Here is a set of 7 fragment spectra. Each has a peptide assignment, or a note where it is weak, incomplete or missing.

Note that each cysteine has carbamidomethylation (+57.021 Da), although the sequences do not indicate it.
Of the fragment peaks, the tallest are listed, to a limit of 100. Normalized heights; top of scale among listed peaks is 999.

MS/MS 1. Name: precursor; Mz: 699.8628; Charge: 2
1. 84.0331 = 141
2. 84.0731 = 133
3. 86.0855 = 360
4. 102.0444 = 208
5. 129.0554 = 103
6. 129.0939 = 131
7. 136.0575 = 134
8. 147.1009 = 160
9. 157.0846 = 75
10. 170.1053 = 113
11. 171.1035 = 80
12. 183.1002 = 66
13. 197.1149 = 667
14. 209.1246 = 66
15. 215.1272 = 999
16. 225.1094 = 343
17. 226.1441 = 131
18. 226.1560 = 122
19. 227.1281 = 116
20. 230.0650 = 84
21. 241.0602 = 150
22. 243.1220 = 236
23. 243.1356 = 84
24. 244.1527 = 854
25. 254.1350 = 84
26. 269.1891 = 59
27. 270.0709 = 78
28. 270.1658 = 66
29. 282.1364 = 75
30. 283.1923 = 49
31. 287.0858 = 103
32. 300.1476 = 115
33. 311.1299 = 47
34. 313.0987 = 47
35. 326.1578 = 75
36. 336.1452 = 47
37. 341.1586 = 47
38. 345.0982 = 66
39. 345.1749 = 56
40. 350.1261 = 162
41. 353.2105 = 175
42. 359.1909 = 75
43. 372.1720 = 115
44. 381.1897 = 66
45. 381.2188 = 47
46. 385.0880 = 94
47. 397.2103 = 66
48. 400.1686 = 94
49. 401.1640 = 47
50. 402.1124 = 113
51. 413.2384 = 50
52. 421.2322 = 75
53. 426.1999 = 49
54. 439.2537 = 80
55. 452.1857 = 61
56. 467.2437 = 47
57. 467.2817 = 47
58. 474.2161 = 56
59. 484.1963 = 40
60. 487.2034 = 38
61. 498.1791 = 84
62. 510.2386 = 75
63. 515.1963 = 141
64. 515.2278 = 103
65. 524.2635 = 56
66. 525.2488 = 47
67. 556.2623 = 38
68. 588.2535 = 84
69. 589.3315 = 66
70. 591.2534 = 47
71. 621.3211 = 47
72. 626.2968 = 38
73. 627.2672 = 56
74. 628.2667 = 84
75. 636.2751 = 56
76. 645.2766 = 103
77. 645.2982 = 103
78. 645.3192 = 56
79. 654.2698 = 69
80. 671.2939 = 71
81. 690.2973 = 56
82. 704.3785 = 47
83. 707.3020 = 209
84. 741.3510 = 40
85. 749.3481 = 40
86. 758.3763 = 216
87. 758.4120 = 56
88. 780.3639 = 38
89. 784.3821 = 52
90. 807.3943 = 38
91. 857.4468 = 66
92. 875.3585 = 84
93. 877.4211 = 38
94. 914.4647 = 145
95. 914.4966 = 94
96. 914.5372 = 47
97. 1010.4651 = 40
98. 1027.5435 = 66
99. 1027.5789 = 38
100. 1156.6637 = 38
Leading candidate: EIEIGVLGNDDPK (strong)
Mods: none
Formula: C60H99N15O23
Precursor mass error: +5.2 ppm
Intensity explained: 13%
Labelled peaks:
758.38: y7
914.46: y9
226.16: y2-18
372.17: b3
645.28: y6
243.14: b2
588.25: y5
628.27: y6-17
359.19: y3
857.45: y8
1027.54: y10
524.26: b5-18
627.27: y6-18
474.22: y4
467.24: b4-18
741.35: y7-17

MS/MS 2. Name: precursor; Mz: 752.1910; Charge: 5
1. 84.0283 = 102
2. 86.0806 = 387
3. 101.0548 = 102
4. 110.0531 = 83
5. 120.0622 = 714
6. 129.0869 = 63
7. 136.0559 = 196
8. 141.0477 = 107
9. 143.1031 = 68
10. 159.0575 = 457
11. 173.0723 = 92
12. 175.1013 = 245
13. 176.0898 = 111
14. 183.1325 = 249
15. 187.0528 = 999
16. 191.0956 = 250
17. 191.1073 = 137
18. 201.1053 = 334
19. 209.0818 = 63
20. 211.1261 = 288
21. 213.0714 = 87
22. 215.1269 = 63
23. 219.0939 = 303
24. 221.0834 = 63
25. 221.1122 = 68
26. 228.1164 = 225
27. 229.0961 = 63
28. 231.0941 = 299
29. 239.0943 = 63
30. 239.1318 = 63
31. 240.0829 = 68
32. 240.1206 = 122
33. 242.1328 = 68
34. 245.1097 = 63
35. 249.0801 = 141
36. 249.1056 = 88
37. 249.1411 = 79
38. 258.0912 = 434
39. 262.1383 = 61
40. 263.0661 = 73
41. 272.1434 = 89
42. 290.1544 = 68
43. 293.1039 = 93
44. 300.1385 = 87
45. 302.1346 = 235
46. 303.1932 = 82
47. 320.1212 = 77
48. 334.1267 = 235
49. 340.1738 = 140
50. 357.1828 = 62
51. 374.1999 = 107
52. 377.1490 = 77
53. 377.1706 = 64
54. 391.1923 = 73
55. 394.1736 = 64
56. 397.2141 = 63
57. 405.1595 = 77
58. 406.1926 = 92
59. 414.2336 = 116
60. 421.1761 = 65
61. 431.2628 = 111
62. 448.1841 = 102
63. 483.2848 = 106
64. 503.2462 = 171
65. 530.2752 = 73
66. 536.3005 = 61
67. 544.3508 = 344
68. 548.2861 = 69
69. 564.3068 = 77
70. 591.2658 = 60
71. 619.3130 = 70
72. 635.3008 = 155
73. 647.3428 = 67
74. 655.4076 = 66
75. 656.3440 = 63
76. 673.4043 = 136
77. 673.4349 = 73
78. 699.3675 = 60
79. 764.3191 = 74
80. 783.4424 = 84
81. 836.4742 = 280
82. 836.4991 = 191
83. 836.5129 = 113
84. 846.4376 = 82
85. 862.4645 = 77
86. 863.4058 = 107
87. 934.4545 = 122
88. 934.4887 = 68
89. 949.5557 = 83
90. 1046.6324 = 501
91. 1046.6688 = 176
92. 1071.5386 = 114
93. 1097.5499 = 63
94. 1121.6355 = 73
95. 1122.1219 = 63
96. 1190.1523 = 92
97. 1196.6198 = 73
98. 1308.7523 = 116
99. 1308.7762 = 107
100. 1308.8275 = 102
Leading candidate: DAAFADIFTAVQQHAVEAERYDYVPLYEIQKR (weak)
Labelled peaks:
544.35: y4
836.47: y6
673.40: y5
934.45: b18-18^2+
1308.75: y10
949.56: y7
655.41: y5-18

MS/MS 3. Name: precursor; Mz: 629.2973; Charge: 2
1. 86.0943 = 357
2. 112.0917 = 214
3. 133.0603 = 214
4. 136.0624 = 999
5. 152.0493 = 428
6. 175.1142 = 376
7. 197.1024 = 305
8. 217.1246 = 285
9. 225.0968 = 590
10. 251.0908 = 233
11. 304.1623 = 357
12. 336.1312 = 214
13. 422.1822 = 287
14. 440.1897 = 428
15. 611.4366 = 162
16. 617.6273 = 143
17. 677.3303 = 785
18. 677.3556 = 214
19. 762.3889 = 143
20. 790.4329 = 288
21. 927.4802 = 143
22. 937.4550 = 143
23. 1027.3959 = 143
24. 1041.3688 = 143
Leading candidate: DQSHLPFEER (strong)
Mods: none
Formula: C54H80N16O19
Precursor mass error: +1.2 ppm
Intensity explained: 22%
Protein match: Uridine kinase (udk, O32033)
Residues: 45-54
Protein's organism: Bacillus subtilis
Labelled peaks:
677.33: y5
86.09: imm L/I
304.16: y2
927.48: y7

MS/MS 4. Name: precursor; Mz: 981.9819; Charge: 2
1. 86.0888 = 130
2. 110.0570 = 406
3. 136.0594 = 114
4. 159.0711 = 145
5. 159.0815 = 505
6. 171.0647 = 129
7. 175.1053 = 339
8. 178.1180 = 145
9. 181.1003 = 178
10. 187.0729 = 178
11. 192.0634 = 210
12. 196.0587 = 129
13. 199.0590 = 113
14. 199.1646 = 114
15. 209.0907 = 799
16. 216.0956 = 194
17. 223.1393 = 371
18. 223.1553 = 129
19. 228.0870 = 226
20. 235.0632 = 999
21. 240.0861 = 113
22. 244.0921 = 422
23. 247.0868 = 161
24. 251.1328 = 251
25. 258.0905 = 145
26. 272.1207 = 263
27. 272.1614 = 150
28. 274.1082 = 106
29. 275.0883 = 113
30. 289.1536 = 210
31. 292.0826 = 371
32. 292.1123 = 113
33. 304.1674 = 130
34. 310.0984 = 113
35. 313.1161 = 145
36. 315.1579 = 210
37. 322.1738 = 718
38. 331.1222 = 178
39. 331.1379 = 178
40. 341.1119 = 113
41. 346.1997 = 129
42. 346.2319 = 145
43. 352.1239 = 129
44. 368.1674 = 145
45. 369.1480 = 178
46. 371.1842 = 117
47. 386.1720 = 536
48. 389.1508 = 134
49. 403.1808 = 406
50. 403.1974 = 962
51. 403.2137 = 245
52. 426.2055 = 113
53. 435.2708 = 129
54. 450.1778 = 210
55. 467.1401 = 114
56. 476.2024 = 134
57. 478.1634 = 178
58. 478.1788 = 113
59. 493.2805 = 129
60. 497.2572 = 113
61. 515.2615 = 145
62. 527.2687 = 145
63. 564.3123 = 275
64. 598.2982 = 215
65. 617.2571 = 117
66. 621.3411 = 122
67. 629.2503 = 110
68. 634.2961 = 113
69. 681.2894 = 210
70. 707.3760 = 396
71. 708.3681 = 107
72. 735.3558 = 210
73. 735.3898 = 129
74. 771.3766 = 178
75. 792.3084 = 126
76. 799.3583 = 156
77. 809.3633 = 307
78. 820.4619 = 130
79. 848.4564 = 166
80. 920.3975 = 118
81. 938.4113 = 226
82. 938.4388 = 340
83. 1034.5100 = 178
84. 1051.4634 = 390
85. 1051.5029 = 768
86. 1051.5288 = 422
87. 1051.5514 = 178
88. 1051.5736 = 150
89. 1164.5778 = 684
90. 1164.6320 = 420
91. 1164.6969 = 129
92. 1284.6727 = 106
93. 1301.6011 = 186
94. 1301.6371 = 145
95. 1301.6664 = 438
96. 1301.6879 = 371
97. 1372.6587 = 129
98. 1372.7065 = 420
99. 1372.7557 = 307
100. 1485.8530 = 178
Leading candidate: M(ox)SGWLAHILEQYDNNR (strong)
Mods: oxidation on M1
Formula: C85H127N25O27S
Precursor mass error: +22.3 ppm
Intensity explained: 19%
Protein match: Citrate synthase 2 (citZ, P39120)
Residues: 334-349
Protein's organism: Bacillus subtilis
Labelled peaks:
403.20: y3
1164.58: y9
386.17: y3-17
1051.46: y8
809.36: y6
938.41: y7
598.30: b6-64
681.29: y5
735.36: b7-64
799.36: b7
1301.64: y10
1372.66: y11
920.40: y7-18
478.18: b4

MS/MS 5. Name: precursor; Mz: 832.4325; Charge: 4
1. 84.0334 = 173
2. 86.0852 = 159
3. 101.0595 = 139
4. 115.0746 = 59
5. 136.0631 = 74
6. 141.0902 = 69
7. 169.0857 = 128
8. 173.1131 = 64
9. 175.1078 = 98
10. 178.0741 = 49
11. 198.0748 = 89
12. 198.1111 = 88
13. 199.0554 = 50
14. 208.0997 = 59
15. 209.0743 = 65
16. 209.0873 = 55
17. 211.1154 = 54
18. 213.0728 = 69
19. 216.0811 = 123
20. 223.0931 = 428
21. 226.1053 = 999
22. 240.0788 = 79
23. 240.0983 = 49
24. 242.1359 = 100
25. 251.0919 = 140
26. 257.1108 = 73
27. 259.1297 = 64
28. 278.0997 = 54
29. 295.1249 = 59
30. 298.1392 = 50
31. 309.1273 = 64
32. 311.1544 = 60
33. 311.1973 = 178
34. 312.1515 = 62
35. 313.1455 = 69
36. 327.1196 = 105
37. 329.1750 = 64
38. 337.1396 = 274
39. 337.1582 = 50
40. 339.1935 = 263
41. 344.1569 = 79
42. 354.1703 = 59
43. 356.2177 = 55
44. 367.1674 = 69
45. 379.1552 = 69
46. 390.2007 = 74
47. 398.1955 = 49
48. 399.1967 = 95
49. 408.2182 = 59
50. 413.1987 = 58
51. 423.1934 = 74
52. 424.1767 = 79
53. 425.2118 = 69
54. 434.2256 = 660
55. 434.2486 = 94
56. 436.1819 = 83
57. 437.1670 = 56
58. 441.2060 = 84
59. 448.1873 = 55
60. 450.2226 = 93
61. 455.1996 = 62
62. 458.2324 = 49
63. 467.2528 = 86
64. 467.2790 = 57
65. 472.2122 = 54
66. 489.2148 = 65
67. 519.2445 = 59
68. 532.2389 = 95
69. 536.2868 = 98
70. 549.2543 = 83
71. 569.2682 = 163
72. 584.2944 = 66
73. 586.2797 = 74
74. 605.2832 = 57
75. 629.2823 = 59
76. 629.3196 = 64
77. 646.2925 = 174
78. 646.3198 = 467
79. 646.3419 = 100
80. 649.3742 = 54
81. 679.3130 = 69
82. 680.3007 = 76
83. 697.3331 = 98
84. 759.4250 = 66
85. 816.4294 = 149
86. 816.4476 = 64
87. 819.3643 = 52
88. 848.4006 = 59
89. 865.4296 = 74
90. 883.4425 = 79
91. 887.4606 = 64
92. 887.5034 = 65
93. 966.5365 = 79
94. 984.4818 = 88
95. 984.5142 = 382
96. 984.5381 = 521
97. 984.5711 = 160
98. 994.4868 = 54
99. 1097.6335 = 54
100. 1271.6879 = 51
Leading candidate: SYQPQSQQQSVQPQLQSISSLPAGIPDGTTR (weak)
Labelled peaks:
646.32: y6
984.51: y10
816.43: y8
532.24: y5-17
549.25: y5
379.16: b3
584.29: y12-17^2+
887.46: y9
629.28: y6-17
819.36: b7

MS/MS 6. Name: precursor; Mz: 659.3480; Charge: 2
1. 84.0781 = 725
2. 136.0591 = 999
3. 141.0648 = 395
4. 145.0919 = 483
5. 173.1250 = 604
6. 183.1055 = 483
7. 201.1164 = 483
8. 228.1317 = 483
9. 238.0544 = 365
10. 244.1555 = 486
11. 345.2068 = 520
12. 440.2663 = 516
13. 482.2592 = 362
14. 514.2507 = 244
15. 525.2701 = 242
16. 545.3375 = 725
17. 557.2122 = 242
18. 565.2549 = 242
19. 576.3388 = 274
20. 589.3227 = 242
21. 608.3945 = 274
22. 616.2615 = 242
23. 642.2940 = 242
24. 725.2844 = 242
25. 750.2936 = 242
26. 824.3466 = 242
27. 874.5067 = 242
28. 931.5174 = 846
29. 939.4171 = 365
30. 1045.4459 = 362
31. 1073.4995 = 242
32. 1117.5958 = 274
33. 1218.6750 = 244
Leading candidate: VTADGTEVSLTPK (strong)
Mods: none
Formula: C56H96N14O22
Precursor mass error: -0.7 ppm
Intensity explained: 23%
Protein match: Transcriptional regulatory protein ResD (resD, P35163)
Residues: 154-166
Protein's organism: Bacillus subtilis
Labelled peaks:
931.52: y9
545.34: y5
173.13: a2
345.21: y3
1117.60: y11

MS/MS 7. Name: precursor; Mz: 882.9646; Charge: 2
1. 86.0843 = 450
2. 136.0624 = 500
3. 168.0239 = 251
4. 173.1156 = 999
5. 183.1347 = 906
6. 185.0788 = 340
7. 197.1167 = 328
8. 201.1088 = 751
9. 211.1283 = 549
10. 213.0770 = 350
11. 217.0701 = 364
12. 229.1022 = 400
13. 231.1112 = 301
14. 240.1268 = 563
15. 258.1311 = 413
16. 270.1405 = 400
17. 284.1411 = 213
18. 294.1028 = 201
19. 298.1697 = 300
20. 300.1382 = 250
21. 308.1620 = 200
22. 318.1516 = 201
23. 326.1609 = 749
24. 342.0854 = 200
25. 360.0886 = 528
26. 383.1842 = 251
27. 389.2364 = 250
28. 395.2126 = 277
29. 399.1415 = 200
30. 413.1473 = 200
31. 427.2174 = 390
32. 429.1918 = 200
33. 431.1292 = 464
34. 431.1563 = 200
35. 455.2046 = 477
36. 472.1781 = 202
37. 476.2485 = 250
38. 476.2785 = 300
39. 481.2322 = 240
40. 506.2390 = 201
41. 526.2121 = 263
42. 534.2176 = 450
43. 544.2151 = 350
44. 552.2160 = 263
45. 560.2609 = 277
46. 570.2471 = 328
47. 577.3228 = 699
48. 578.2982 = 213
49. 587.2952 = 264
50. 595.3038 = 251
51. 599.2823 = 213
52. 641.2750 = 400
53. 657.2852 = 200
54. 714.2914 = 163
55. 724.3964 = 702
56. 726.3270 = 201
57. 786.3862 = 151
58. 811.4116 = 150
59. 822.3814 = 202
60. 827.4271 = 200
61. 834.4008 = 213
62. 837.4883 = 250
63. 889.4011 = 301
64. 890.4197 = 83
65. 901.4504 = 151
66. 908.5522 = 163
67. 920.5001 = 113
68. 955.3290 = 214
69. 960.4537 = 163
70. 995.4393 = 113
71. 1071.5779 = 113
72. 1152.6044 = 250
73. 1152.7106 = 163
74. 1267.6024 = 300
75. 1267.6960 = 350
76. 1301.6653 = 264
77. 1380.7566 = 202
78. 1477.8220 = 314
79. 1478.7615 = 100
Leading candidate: SLSPLDEDAIFTSLEK (strong)
Mods: none
Formula: C78H125N17O29
Precursor mass error: +18.0 ppm
Intensity explained: 14%
Protein match: Acetoin:2,6-dichlorophenolindophenol oxidoreductase subunit beta (acoB, O34591)
Residues: 250-265
Protein's organism: Bacillus subtilis
Labelled peaks:
724.40: y6
577.32: y5
270.14: b3-18
476.28: y4
1267.60: y11
595.30: b6-18
389.24: y3
837.49: y7
1152.60: y10

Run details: In terms of species, the sample is from Bacillus subtilis. Digest: trypsin. Analysis was carried out on TripleTOF 5600.